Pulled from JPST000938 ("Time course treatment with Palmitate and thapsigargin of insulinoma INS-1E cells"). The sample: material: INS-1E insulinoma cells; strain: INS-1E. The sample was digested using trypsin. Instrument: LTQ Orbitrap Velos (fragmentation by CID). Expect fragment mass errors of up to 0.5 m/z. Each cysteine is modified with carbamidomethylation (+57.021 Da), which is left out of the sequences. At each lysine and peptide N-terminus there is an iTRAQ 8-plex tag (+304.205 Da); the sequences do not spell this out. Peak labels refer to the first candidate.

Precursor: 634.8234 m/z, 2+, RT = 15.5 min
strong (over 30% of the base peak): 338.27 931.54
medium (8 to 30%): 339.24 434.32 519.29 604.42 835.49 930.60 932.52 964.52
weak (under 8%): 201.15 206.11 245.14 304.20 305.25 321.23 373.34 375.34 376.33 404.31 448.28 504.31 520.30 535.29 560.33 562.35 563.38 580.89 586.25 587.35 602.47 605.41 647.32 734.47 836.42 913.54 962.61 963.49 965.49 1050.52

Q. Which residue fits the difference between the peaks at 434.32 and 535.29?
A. The separation is 100.97, consistent with threonine (T) at residue mass 101.05.

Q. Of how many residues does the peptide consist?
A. 8 residues long.

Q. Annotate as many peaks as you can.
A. [(338.27, "y2 +YR"), (647.32, "y5 +PPD"), (734.47, "y6 +S"), (835.49, "y7 +T"), (434.32, "b1 +E"), (535.29, "b2 +T"), (931.54, "b6"), (321.23, "y2-NH3"), (604.42, "b3-H2O"), (913.54, "b6-H2O"), (836.42, "y7 isotope"), (932.52, "b6 isotope")]

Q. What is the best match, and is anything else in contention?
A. ETSPPDYR
Chance of being right: 0.95

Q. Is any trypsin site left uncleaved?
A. It has none.

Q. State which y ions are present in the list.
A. y2, y5, y6 and y7.